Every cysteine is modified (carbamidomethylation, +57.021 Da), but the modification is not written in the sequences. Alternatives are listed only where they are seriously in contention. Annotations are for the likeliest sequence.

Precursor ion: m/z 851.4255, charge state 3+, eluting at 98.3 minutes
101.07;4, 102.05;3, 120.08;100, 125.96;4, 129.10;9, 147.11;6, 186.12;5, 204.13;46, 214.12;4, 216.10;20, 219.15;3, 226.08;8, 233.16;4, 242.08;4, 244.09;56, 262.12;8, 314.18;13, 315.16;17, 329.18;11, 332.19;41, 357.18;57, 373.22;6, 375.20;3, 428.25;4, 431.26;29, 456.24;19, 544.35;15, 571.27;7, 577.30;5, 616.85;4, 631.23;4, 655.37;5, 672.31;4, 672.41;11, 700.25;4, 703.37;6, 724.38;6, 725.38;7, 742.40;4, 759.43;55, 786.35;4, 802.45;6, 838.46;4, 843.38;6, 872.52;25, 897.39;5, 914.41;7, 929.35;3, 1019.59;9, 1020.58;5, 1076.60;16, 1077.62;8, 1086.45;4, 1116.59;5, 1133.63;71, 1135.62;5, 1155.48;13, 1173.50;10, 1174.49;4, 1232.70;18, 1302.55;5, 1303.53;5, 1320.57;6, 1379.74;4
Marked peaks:
| m/z | ion |
|---|---|
| 120.08 | F immonium |
| 1133.63 | y11 |
| 357.18 | b3 |
| 244.09 | b2 |
| 759.43 | y7 |
| 204.13 | y2 |
| 332.19 | y3 |
| 431.26 | y4 |
| 872.52 | y8 |
| 216.10 | a2 |
| 456.24 | b4 |
| 1232.70 | y12 |
| 315.16 | y3-NH3 |
| 1076.60 | y10 |
| 544.35 | y5 |
| 1155.48 | b12-H2O |
| 314.18 | y3-H2O |
| 329.18 | a3 |
| 672.41 | y6 |
| 1173.50 | b12 |
| 129.10 | y1-H2O |
| 1019.59 | y9 |
| 226.08 | b2-H2O |
| 262.12 | GGF internal |
| 571.27 | b5 |
| 725.38 | y14-NH3^2+ |
| 914.41 | b9 |
| 843.38 | b8 |
| 1320.57 | b13 |
| 147.11 | y1 |
| 1302.55 | b13-H2O |
| 1303.53 | b13-NH3 |
| 1116.59 | y11-NH3 |
| 655.37 | y6-NH3 |
| 186.12 | y2-H2O |
| 897.39 | b9-NH3 |
| 1086.45 | b11 |
| 428.25 | y8-NH3^2+ |
| 214.12 | VGG internal |
| 786.35 | b7 |
| 616.85 | y12^2+ |
| 672.31 | b6 |
| 742.40 | y7-NH3 |
| 101.07 | Q immonium |
| 375.20 | GGFL internal |
| 102.05 | E immonium |
Peptide: NEIVDTNGAGDSFVGGFLSQLVQGK (confidence 99%)
Mods: none
Elemental formula: C111H174N30O39
Calculated mass: 2551.2554 Da
Share of listed intensity explained: 90%
Cleavages seen: 22 of 24
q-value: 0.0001
Source protein: Adenosine kinase (AXG93_48s1130, A0A176VX86)
Precursor neutral mass: 2551.255 Da
Stretches of unproven order: N1-E2, G10-D11

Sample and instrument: Derived from Marchantia polymorpha. The sample: run type: fraction series; material: thallus with rhizoids; pooled conditions: Tak-1, Tak-2, Mpfer-1, Mpmri-1; extract: strong cation exchange fractionation; fraction: SCX fraction 6. Enzyme used for proteolysis: trypsin. Instrument = Q Exactive Plus; fragmentation = HCD.